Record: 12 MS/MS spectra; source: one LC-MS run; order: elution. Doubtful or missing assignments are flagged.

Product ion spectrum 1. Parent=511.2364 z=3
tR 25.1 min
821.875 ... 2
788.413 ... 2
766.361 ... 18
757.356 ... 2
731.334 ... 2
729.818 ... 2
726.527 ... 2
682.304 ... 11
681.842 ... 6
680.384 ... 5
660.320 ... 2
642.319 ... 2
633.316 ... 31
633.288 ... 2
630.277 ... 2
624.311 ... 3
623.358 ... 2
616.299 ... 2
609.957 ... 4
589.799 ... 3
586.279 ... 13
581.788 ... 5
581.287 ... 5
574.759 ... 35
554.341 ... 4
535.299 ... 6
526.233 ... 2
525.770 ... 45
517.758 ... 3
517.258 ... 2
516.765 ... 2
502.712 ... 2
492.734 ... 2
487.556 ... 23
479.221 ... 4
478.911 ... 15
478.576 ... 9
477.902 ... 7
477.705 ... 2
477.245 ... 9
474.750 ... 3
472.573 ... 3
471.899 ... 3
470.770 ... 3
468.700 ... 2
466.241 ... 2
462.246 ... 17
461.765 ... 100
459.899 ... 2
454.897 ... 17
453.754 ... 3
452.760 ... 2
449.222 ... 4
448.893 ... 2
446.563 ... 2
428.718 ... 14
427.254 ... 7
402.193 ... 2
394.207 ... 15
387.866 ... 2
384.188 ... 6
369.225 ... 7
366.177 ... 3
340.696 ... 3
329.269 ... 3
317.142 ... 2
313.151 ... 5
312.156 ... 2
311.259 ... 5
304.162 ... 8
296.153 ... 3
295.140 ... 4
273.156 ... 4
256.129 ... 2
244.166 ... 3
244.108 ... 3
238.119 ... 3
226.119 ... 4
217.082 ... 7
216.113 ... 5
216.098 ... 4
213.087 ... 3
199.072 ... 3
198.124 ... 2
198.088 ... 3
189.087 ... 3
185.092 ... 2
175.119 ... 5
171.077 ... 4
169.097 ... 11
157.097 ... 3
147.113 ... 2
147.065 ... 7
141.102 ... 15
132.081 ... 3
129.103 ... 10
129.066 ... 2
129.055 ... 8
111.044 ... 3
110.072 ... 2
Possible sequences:
1) APSQPPS[Phospho]PTREER [0.99]
Monoisotopic mass: 1530.6828 Da
From protein: Gem-associated protein 5 (Gemin5, E9PUU4)
Labelled peaks: 525.770 is y9-H3PO4(2+), 574.759 is y9(2+), 633.316 is y11-H3PO4(2+), 487.556 is y12(3+), 394.207 is y6(2+), 141.102 is a2, 428.718 is y7-H3PO4(2+), 169.097 is b2, 682.304 is y11(2+), 477.245 is y8-H3PO4(2+), 478.576 is prec-H3PO4(3+), 304.162 is y2, 384.188 is b4, 681.842 is y12-H3PO4(2+), 175.119 is y1, 313.151 is int(PSQ), 295.140 is int(PSQ-H2O), 366.177 is b4-H2O, 589.799 is y10-H3PO4(2+), 238.119 is b3-H2O, 526.233 is y8(2+), 630.277 is y10-NH3(2+), 477.705 is y7(2+), 468.700 is y7-H2O(2+), 256.129 is b3

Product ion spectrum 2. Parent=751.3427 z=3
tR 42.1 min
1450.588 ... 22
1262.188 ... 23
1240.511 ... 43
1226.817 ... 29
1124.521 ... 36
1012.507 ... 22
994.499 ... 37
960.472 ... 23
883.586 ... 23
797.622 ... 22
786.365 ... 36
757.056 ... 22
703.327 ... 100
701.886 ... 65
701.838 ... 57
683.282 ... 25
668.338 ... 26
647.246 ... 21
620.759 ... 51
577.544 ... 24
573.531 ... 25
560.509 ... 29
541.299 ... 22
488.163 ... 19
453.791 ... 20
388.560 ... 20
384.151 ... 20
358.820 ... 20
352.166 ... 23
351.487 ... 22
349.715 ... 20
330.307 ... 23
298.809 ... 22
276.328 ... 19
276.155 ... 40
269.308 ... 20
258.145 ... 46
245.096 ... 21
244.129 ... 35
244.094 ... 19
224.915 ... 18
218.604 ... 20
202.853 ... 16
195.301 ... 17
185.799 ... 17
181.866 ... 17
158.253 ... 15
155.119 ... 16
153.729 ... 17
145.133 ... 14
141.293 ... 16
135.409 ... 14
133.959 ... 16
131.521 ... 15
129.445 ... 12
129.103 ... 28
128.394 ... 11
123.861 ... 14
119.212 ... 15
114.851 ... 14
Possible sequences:
1) DKTPVQSQQPSATT[Phospho]PSGADEK [0.80]
Labelled peaks: 703.327 is y7, 620.759 is y12(2+), 258.145 is y2-H2O, 1240.511 is y12, 276.155 is y2, 994.499 is b9-H2O, 786.365 is y8-H3PO4, 244.129 is b2, 129.103 is y1-H2O, 668.338 is int(PVQSQQ), 352.166 is y7(2+), 1012.507 is b9, 541.299 is b5, 244.094 is int(GAD)

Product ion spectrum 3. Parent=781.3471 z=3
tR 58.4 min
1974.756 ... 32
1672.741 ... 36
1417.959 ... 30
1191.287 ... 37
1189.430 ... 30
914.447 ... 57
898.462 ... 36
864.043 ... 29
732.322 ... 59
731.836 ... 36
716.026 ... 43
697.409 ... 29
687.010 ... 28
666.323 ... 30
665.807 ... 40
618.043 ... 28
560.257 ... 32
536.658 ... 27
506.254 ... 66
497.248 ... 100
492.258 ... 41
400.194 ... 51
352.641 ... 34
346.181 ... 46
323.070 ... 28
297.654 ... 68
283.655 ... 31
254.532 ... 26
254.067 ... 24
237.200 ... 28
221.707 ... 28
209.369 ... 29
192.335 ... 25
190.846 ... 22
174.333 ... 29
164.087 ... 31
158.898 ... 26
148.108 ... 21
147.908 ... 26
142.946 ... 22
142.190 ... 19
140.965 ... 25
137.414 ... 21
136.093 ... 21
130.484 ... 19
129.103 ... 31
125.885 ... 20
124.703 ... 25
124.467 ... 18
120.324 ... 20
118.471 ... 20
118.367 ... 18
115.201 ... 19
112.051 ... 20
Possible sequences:
1) NREPPPPGS[Phospho]PPAS[Phospho]PGPQSPSTK [0.90]
Monoisotopic mass: 2341.0141 Da
From protein: Ral guanine nucleotide dissociation stimulator-like 3 (Rgl3, Q3UYI5)
Labelled peaks: 497.248 is b4, 297.654 is b5(2+), 506.254 is b10-H3PO4(2+), 914.447 is b9-H3PO4, 400.194 is b3, 346.181 is b6(2+), 665.807 is y13(2+), 898.462 is y9, 129.103 is y1-H2O

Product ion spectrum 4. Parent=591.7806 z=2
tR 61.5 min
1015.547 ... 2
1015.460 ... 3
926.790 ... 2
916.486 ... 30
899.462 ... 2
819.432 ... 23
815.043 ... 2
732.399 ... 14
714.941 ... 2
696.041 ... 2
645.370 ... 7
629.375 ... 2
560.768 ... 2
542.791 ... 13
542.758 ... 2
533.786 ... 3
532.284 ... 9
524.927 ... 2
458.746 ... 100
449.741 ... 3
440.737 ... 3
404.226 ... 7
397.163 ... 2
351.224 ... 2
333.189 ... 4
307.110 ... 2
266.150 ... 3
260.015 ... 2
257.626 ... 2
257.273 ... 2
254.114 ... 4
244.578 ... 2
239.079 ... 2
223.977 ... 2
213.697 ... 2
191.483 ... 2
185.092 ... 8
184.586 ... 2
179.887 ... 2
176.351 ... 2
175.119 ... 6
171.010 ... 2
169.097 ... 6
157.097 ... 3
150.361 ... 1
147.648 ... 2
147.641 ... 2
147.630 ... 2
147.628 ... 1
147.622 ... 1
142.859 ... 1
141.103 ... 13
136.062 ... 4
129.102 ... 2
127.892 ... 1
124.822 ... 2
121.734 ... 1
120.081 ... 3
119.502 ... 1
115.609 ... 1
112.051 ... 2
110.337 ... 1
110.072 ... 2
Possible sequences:
1) S[Phospho]VPSSLQASAR [0.99]
Monoisotopic mass: 1181.5442 Da
From protein: U7 snRNA-associated Sm-like protein LSm11 (Lsm11, Q8BUV6)
Labelled peaks: 458.746 is y9(2+), 916.486 is y9, 819.432 is y8, 732.399 is y7, 542.791 is prec-H3PO4(2+), 532.284 is y5, 185.092 is int(PS), 645.370 is y6, 404.226 is y4, 169.097 is b2-H3PO4, 175.119 is y1, 333.189 is y3, 157.097 is int(PS-CO), 449.741 is y9-H2O(2+), 266.150 is b3-H3PO4, 239.079 is a2, 899.462 is y9-NH3, 1015.547 is y10

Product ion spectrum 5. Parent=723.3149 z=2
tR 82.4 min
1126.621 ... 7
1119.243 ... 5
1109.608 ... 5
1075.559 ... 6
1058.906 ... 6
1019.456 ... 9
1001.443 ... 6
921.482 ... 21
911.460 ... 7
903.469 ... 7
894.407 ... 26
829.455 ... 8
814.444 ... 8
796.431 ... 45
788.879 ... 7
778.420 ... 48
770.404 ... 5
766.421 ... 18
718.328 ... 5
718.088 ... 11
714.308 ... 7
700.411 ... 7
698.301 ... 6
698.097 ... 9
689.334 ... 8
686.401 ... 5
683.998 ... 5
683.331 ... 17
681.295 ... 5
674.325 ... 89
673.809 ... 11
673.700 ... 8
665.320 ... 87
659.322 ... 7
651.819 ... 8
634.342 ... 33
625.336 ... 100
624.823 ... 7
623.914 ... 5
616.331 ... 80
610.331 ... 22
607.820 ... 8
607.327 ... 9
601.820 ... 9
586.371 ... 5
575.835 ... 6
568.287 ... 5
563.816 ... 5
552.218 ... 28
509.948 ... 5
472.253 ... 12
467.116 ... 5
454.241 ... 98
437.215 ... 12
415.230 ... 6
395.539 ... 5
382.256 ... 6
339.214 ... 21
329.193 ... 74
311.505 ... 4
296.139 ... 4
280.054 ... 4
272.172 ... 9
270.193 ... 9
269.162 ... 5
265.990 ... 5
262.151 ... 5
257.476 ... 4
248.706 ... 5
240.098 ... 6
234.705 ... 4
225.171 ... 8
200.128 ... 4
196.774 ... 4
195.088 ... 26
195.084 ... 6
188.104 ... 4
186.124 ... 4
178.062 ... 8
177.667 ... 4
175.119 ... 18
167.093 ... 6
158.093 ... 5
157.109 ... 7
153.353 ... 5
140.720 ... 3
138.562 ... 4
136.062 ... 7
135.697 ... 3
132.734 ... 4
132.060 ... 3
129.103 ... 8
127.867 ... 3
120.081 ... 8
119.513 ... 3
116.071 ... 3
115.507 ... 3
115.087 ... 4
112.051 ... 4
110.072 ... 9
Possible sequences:
1) RIS[Phospho]DPLTSS[Phospho]PGR [0.75]
2) RIS[Phospho]DPLTS[Phospho]SPGR [0.10]
3) RIS[Phospho]DPLT[Phospho]SSPGR [0.05]
Same sequence; the site is what is uncertain.
From protein: DNA replication licensing factor MCM2 (Mcm2, P97310)
Labelled peaks (best match): 454.241 is b4-H3PO4, 674.325 is prec-H3PO4(2+), 329.193 is y3, 796.431 is y8-H3PO4, 552.218 is b4, 894.407 is y8, 339.214 is b3-H3PO4, 175.119 is y1, 270.193 is b2, 1019.456 is b9-H3PO4, 714.308 is prec-H2O(2+), 157.109 is y1-H2O, 911.460 is y9-H3PO4, 158.093 is y1-NH3

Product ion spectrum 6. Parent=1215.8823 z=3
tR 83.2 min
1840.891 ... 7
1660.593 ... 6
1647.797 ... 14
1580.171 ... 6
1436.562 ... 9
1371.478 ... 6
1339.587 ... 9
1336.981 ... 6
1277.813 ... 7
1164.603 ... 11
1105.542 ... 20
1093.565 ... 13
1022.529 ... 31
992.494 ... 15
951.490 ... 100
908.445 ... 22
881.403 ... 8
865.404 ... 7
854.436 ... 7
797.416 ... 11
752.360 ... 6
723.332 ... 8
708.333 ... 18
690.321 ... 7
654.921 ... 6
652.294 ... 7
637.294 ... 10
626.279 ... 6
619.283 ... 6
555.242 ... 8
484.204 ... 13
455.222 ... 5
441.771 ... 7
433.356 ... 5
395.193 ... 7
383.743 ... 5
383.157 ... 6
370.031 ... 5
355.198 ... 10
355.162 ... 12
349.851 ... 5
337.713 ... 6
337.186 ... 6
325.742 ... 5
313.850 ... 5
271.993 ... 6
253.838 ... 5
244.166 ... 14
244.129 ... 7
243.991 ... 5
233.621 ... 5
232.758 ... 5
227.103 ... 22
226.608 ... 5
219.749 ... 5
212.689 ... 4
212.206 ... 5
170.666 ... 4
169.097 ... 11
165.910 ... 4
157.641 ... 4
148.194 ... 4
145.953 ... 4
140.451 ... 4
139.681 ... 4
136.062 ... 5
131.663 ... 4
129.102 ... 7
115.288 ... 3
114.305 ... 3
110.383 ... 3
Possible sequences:
1) AEPEKS[Phospho]EGAAEEQPEPAPAPEQEAAAPGPAAGGEAPK [0.90]
Monoisotopic mass: 3644.6156 Da
From protein: Brain acid soluble protein 1 (Basp1, Q91XV3)
Labelled peaks: 951.490 is y11, 1022.529 is y12, 908.445 is y20(2+), 227.103 is int(EP), 1105.542 is y24(2+), 992.494 is y22(2+), 1647.797 is y18, 244.166 is y2, 484.204 is int(EEQP), 1093.565 is y13, 355.162 is int(EQP), 1164.603 is y14, 169.097 is int(PA), 797.416 is y9, 355.198 is int(PEK), 1436.562 is b13, 555.242 is int(PEQEA), 881.403 is b9-H3PO4, 854.436 is y10, 395.193 is int(PEPA), 652.294 is int(PAPEQE), 129.102 is y1-H2O, 626.279 is int(PEQEAA), 337.186 is int(PAPA)

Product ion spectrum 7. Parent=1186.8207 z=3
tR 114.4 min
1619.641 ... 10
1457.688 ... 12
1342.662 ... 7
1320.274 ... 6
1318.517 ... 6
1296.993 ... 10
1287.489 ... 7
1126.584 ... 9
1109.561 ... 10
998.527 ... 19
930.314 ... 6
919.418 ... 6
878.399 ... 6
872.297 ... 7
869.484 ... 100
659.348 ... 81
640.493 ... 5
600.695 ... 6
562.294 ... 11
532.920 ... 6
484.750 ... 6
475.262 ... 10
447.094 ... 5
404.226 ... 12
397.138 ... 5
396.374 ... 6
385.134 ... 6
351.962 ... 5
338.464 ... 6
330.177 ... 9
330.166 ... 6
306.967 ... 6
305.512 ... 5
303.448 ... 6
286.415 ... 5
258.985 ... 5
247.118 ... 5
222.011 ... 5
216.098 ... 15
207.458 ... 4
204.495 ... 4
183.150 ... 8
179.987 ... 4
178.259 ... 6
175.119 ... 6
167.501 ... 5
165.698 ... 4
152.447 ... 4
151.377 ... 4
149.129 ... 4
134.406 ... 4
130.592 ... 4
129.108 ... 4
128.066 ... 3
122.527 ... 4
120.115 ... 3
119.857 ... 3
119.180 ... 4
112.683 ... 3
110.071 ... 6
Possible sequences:
1) SQSELDDQHDYDSVAS[Phospho]DEDTDQEPLPSAGATR [0.75]
2) SQSELDDQHDYDS[Phospho]VASDEDTDQEPLPSAGATR [0.10]
Same sequence; the site is what is uncertain.
From protein: ARF GTPase-activating protein GIT1 (Git1, Q68FF6)
Labelled peaks (best match): 869.484 is y9, 659.348 is y7, 998.527 is y10, 216.098 is b2, 1457.688 is y14, 404.226 is y4, 562.294 is y6, 1619.641 is b14, 1109.561 is y11-NH3, 475.262 is y5, 1126.584 is y11, 330.177 is y7(2+), 1342.662 is y13, 1318.517 is b11, 175.119 is y1, 330.166 is int(SEL), 110.071 is imm(H)

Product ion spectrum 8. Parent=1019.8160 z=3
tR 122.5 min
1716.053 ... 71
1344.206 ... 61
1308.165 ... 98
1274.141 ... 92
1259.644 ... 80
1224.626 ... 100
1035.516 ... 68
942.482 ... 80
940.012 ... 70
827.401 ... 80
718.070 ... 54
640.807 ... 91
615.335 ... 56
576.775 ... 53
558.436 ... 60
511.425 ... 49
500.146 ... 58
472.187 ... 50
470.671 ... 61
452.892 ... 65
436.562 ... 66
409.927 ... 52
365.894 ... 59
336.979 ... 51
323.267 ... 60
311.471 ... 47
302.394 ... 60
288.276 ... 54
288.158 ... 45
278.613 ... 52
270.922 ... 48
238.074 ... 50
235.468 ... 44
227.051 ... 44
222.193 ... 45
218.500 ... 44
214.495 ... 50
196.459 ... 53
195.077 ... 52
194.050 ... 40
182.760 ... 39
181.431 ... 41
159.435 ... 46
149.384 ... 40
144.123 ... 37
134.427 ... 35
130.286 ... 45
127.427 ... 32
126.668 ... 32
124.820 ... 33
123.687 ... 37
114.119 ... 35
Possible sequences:
1) SSGNPS[Phospho]PPALGEGPRPVPPPC[Carbamidomethyl]VPSGGGAPER [0.40]
2) S[Phospho]SGNPSPPALGEGPRPVPPPC[Carbamidomethyl]VPSGGGAPER [0.15]
3) SS[Phospho]GNPSPPALGEGPRPVPPPC[Carbamidomethyl]VPSGGGAPER [0.05]
Same sequence; the site is what is uncertain.
Labelled peaks (best match): 1224.626 is y25(2+), 640.807 is y13(2+), 942.482 is y19(2+), 827.401 is y9, 1035.516 is y21(2+)

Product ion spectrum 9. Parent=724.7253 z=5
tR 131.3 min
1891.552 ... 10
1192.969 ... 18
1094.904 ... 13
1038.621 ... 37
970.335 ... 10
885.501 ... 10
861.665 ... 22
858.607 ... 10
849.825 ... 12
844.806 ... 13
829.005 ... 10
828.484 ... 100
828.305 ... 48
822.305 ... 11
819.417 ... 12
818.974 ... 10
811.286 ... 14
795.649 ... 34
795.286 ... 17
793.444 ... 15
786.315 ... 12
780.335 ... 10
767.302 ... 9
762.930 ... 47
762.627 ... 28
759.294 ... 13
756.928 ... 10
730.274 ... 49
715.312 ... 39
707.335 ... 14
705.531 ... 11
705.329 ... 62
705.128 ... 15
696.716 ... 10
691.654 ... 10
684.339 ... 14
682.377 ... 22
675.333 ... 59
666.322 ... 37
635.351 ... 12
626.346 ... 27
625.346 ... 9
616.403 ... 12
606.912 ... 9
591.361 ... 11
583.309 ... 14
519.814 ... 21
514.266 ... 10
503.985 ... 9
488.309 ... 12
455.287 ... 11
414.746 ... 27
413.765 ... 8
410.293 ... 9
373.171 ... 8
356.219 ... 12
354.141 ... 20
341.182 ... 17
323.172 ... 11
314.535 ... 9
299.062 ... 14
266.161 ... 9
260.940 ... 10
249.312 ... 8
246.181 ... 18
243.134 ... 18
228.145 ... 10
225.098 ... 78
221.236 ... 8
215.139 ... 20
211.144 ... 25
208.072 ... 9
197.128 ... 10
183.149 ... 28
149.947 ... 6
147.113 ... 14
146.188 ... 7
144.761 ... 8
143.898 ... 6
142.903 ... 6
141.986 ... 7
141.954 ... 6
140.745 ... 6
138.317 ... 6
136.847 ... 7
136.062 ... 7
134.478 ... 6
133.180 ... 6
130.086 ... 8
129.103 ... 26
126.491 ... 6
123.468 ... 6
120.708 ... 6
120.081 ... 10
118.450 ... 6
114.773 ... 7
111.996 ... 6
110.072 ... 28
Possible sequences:
1) SHET[Phospho]DGGSAHGDEEDDGPHFEPVVPLPDKIEVK [0.50]
2) SHETDGGS[Phospho]AHGDEEDDGPHFEPVVPLPDKIEVK [0.35]
Same sequence; the site is what is uncertain.
From protein: E3 SUMO-protein ligase RanBP2 (Ranbp2, Q9ERU9)
Labelled peaks (best match): 828.484 is y7, 225.098 is b2, 705.329 is prec-H3PO4(5+) M+1, 828.305 is b23(3+), 762.930 is b21(3+), 1038.621 is y9, 110.072 is imm(H), 414.746 is y7(2+), 129.103 is y1-H2O, 682.377 is int(PDKIEV), 519.814 is y9(2+), 354.141 is b3, 1192.969 is b23-H3PO4(2+), 246.181 is y2, 341.182 is int(PDK), 795.286 is b22(3+), 705.128 is prec-H3PO4(5+), 147.113 is y1, 583.309 is int(PDKIE), 811.286 is b16-H3PO4(2+), 1094.904 is b21-H3PO4(2+), 616.403 is y5, 488.309 is y4, 705.531 is prec-H3PO4(5+) M+2, 120.081 is imm(F), 130.086 is y1-NH3

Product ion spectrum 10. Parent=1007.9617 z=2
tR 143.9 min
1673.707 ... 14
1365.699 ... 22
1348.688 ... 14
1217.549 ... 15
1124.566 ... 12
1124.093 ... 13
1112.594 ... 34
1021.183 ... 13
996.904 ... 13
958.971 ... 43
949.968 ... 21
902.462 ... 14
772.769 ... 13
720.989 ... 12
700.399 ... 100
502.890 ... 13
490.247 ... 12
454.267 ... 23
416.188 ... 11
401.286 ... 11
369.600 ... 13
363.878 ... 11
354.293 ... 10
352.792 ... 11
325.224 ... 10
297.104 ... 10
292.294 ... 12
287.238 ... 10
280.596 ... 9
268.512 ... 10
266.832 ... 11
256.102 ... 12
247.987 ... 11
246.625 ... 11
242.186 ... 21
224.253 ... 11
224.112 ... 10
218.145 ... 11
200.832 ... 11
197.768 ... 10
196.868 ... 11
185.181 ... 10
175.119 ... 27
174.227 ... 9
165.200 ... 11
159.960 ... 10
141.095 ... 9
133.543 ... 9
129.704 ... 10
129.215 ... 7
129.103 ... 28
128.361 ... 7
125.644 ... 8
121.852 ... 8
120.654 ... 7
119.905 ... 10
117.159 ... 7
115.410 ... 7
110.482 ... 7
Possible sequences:
1) IKT[Phospho]EPSS[Phospho]PLSDPSDIIR [0.80]
2) IKT[Phospho]EPS[Phospho]SPLSDPSDIIR [0.15]
Same sequence; the site is what is uncertain.
From protein: Zinc finger and BTB domain containing 21 (Zbtb21, E9Q444)
Labelled peaks (best match): 700.399 is y6, 958.971 is prec-H3PO4(2+), 1112.594 is y10, 175.119 is y1, 454.267 is b4-H3PO4, 1365.699 is y13-H3PO4, 242.186 is b2, 1217.549 is b11-H3PO4, 902.462 is y8, 401.286 is y3, 325.224 is b3-H3PO4

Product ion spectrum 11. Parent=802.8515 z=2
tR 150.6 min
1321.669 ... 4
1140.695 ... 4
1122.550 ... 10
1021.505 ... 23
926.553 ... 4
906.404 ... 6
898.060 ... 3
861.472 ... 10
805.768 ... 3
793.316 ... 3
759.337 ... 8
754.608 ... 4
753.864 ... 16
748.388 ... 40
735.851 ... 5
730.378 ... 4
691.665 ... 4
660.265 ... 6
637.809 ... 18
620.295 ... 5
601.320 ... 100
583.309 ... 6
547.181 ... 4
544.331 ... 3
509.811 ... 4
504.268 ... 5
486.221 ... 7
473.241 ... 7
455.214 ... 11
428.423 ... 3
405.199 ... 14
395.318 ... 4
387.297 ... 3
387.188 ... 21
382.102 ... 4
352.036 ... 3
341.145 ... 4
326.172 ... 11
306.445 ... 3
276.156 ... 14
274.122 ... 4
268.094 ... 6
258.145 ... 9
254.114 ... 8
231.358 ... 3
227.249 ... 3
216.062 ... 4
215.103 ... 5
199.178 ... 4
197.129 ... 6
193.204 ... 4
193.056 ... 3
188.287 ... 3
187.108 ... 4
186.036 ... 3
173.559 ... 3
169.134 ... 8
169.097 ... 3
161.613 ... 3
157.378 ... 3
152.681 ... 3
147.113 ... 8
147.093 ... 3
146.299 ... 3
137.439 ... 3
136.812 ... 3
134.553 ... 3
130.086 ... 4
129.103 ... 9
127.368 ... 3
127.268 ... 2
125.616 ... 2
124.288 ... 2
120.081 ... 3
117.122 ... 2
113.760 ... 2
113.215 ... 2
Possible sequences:
1) VDS[Phospho]TTC[Carbamidomethyl]LFPVEEK [0.90]
2) VDST[Phospho]TC[Carbamidomethyl]LFPVEEK [0.05]
Same sequence; the site is what is uncertain.
Monoisotopic mass: 1603.6841 Da
From protein: Glutamine--fructose-6-phosphate aminotransferase [isomerizing] 1 (Gfpt1, P47856)
Labelled peaks (best match): 601.320 is y5, 748.388 is y6, 1021.505 is y8, 387.188 is y3-H2O, 753.864 is prec-H3PO4(2+), 276.156 is y2, 405.199 is y3, 326.172 is int(PVE), 455.214 is int(PVEE), 1122.550 is y9, 861.472 is y7, 258.145 is y2-H2O, 129.103 is y1-H2O, 169.134 is int(PV-CO), 759.337 is b7-H3PO4, 147.113 is y1, 486.221 is b5-H3PO4, 473.241 is int(FPVE), 583.309 is y5-H2O, 197.129 is int(PV), 906.404 is b8-H3PO4, 504.268 is y4, 215.103 is b2, 382.102 is b3, 130.086 is y1-NH3, 730.378 is y6-H2O, 187.108 is a2, 274.122 is int(C[Carbamidomethyl]L), 120.081 is imm(F)

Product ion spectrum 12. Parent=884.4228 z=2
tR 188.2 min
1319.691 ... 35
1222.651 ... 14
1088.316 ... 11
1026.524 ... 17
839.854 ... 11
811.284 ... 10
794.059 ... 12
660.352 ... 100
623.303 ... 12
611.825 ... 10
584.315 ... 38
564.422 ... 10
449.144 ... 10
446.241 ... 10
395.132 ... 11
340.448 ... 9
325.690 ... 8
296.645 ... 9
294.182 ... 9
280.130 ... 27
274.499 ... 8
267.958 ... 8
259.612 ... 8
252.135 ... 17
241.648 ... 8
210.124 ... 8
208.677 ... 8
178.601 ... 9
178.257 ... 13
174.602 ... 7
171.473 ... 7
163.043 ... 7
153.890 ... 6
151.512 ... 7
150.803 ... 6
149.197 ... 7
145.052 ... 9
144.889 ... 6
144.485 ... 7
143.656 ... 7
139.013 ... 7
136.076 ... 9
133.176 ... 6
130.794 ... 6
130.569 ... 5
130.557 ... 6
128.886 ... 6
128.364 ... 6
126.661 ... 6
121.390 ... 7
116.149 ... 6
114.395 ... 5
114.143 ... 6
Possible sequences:
1) [Acetyl]-AS[Phospho]PAPPVAEELPGPASR [0.90]
Monoisotopic mass: 1766.8240 Da
From protein: G-protein-signaling modulator 1 (Gpsm1, Q6IR34)
Labelled peaks: 660.352 is y13(2+), 584.315 is y6, 1319.691 is y13, 280.130 is b3-H3PO4, 252.135 is int(PGP), 1026.524 is y10, 1222.651 is y12, 623.303 is int(PPVAEE), 611.825 is y12(2+), 449.144 is b4, 294.182 is int(PPV)

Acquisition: The sample was obtained from Mus musculus. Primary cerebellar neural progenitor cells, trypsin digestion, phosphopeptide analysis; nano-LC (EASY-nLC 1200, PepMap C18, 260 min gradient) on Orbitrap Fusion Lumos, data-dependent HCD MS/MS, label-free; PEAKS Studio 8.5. Sample conditions: material: cerebellar neural progenitor cells (primary culture); extract: phosphopeptides. Cleavage enzyme: trypsin.